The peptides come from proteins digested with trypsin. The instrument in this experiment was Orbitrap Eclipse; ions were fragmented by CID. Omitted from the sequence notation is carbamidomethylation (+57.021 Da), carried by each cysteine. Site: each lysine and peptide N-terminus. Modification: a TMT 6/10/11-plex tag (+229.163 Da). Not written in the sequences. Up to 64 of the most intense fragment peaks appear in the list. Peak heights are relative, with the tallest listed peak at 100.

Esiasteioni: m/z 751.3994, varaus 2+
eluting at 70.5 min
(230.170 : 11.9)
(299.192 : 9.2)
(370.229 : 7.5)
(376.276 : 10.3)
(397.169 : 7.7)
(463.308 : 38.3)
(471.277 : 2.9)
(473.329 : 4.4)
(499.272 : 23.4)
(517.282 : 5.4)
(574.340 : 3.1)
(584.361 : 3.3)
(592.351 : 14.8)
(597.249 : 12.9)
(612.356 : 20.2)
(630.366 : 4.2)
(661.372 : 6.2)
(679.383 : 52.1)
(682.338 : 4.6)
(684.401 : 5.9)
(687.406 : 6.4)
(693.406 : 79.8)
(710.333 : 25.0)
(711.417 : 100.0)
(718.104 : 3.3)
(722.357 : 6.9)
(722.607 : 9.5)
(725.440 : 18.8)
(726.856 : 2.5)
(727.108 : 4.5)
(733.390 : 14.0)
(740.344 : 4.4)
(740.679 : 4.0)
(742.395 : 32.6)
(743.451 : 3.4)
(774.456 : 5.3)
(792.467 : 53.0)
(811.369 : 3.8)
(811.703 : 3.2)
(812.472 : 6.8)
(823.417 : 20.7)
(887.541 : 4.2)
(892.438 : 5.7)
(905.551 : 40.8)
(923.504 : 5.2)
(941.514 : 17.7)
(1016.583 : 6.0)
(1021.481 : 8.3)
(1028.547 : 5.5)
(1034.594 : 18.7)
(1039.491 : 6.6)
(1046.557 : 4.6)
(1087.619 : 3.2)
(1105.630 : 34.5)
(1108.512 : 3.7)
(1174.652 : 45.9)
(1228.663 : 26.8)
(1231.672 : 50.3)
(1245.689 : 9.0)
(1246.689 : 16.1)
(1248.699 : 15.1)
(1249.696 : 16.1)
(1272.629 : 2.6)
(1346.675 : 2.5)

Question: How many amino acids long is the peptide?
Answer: The peptide is 9 residues long.

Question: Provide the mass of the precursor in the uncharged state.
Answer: 1500.784 Da, which is the difference m/z − 1.00728 multiplied by 2.

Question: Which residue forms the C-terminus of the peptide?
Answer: Lysine [K].

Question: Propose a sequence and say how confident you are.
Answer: S(ph)AEILSESK
Confidence in the match: 99%
Competing matches: none

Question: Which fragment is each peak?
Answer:
230.17	intact tag
370.23	b2-98
376.28	y1
397.17	b1
463.31	y2
499.27	b3-98
574.34	y3-18
592.35	y3
597.25	b3
612.36	b4-98
661.37	y4-18
679.38	y4
682.34	a4
710.33	b4
725.44	b5-98
742.40	prec-18^2+
774.46	y5-18
792.47	y5
812.47	b6-98
823.42	b5
887.54	y6-18
892.44	b6-18
905.55	y6
941.51	b7-98
1016.58	y7-18
1021.48	b7-18
1028.55	b8-98
1034.59	y7
1039.49	b7
1087.62	y8-18
1105.63	y8
1108.51	b8-18

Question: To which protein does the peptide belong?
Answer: Uncharacterized protein (PF3D7_0932000, C0H583), residues 30 to 38.

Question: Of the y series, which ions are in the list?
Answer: y1, y2, y3, y4, y5, y6, y7 and y8.

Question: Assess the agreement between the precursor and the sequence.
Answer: Theoretical m/z = 751.3994, thus error = 0.0 ppm.